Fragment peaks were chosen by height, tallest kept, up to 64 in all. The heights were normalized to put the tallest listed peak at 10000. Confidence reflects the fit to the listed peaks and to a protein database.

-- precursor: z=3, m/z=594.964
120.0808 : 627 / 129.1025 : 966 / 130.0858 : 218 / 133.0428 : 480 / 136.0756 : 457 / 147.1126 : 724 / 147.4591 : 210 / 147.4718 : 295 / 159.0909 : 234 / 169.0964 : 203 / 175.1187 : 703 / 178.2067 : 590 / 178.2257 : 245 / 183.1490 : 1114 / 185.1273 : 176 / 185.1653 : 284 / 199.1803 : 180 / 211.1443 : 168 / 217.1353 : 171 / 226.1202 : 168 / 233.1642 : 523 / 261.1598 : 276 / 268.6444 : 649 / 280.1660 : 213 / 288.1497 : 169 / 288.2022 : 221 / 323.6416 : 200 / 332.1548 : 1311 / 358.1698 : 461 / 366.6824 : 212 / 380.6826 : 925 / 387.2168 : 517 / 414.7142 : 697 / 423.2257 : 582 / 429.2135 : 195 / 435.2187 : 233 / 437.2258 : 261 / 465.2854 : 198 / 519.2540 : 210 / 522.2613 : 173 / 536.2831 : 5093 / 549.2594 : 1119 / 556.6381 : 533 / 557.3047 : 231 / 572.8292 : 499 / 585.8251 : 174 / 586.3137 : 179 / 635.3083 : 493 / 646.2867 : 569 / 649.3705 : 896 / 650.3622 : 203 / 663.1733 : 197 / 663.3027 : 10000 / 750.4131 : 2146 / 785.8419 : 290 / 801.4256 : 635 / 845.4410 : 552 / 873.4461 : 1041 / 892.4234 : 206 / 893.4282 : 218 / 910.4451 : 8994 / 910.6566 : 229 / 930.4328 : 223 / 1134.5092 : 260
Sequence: RMFNNPIC(cam)TLPTYR, probability 99%
PTMs: carbamidomethylation on C8
Elemental formula: C78H123N23O21S2
Share of listed intensity explained: 76%
Backbone bonds with an ion: 10 of 13
Observed mass: 1781.870 Da
Peak annotations: b5 (663.3027) | y7 (910.4451) | y4 (536.2831) | y6 (750.4131) | b5²⁺ (332.1548) | b4 (549.2594) | internal PI-CO (183.1490) | b7 (873.4461) | b6²⁺ (380.6826) | y5 (649.3705) | y1 (175.1187) | y4²⁺ (268.6444) | immonium F (120.0808) | b5-NH3 (646.2867) | a7 (845.4410) | a5 (635.3083) | immonium C(cam) (133.0428) | immonium Y (136.0756) | b7²⁺ (437.2258) | b9 (1134.5092) | b3 (435.2187) | y7-NH3 (893.4282) | y4-NH3 (519.2540) | y7-H2O (892.4234) | b5-NH3²⁺ (323.6416) | b2 (288.1497) | internal PI (211.1443)

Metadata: Sample conditions: run type: standard; material: synthetic tryptic peptide pool. Instrument: Orbitrap Fusion ETD (fragmentation by HCD). The peptides are synthetic standards.